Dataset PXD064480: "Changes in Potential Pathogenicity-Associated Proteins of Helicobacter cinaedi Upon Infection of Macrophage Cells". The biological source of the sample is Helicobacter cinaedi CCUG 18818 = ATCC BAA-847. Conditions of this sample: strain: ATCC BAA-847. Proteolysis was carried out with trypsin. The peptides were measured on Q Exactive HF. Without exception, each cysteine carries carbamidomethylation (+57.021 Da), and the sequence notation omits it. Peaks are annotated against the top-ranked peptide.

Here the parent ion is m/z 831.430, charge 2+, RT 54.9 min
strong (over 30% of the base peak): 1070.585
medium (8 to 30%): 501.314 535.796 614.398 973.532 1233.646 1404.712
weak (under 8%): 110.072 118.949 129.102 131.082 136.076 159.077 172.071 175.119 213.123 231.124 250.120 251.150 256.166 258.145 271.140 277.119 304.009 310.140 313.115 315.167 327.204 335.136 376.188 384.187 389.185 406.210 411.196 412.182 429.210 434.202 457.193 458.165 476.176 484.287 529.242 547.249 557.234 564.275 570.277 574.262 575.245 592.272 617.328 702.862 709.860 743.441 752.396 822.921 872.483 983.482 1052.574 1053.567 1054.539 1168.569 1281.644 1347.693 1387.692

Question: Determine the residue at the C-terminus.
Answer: R, that is, arginine.

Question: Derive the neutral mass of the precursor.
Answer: 1660.845 Da, calculated as (m/z − 1.00728) × 2.

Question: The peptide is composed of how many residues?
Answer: The peptide is 15 residues long.

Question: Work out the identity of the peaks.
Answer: 131.082 -> a2 | 136.076 -> imm Y | 159.077 -> b2 | 172.071 -> int(GN) | 175.119 -> y1 | 258.145 -> b3 | 271.140 -> int(VGN) | 315.167 -> b4 | 327.204 -> int(PTK) | 335.136 -> int(GNY) | 411.196 -> b5-H2O | 412.182 -> b5-NH3 | 429.210 -> b5 | 434.202 -> int(VGNY) | 457.193 -> int(PTEE) | 484.287 -> y4-NH3 | 501.314 -> y4 | 535.796 -> y9 2+ | 564.275 -> a6 | 570.277 -> int(PTEEL) | 574.262 -> b6-H2O | 575.245 -> b6-NH3 | 592.272 -> b6 | 614.398 -> y5 | 617.328 -> y10 2+ | 702.862 -> y12 2+ | 743.441 -> y6 | 752.396 -> y13 2+ | 822.921 -> prec-NH3 2+ | 872.483 -> y7 | 973.532 -> y8 | 1052.574 -> y9-H2O | 1053.567 -> y9-NH3 | 1070.585 -> y9 | 1233.646 -> y10 | 1347.693 -> y11 | 1387.692 -> y12-NH3 | 1404.712 -> y12

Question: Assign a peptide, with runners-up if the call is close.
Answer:
1. SAVGNYPTEELPTKR (confidence 99%)

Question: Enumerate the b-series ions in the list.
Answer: b2, b3, b4, b5 and b6.

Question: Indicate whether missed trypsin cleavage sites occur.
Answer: 1 (after K14).

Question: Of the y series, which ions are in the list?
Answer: y1, y4, y5, y6, y7, y8, y9, y10, y11, y12 and y13.